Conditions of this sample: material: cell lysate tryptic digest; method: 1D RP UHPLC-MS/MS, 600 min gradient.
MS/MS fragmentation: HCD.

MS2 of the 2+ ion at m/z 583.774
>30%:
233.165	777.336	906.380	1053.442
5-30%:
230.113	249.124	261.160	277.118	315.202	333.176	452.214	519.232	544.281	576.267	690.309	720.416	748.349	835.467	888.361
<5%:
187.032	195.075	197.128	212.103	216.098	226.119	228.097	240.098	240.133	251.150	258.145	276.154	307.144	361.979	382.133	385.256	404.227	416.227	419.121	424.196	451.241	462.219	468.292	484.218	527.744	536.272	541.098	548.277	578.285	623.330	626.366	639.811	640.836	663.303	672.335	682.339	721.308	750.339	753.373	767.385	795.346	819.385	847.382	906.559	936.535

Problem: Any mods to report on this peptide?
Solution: No, none.

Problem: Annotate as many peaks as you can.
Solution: y2+ (276.154); y3+ (333.176); y4+ (462.219); y5+ (576.267); y6+ (690.309); y7+ (777.336); y8+ (906.380); y9+ (1053.442); b2+ (261.160); y2-H2O+ (258.145); y8-H2O+ (888.361); a2+ (233.165); internal FE-CO (249.124); internal FE (277.118)

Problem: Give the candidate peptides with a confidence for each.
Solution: {"IFESNNEGEK": 0.99}

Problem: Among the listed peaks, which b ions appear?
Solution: b2.

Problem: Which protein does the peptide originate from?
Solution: DCC-interacting protein 13-alpha (APPL1, Q9UKG1), residues 605 to 614.

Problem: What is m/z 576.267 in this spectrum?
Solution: The peak at m/z 576.267 belongs to y5+, i.e. the last 5 residues (NEGEK), charge 1+.

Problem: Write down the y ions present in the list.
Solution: y2, y3, y4, y5, y6, y7, y8 and y9.